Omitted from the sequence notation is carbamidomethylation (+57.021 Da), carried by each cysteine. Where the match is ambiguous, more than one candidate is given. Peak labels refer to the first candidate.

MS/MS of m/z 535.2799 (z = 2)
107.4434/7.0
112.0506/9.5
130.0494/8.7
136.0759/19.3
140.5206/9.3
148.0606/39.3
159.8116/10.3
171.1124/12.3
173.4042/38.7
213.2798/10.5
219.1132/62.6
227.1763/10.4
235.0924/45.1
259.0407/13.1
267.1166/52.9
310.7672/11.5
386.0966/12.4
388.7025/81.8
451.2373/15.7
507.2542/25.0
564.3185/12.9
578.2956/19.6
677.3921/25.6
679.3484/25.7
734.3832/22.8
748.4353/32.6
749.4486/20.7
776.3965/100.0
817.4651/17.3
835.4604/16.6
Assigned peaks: 148.0606 = y1+, 235.0924 = y2+, 227.1763 = b2+, 564.3185 = b5+, 677.3921 = b6+, 748.4353 = b7+, 835.4604 = b8+, 130.0494 = y1-H2O+, 817.4651 = b8-H2O+
Proposed peptide: ILAHELASSE (prob. 0.99)
Modifications: none
Molecular formula: C46H76N12O17
Calculated monoisotopic mass: 1068.5451 Da
Explained intensity: 26%
Bonds covered: 6 of 9
Protein: ATP synthase subunit b (atpF, A0A0D8FWR0)
Location: 148-157
Residues the ladder does not order: A3-E5

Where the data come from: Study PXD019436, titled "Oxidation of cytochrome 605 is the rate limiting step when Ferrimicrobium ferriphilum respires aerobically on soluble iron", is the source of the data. The biological material was derived from Ferrimicrobium acidiphilum DSM 19497. Recorded for this sample: strain: DSM 19497; material: cells. Proteolysis was carried out with trypsin. MS2 spectra: HCD, acquired on Orbitrap Fusion.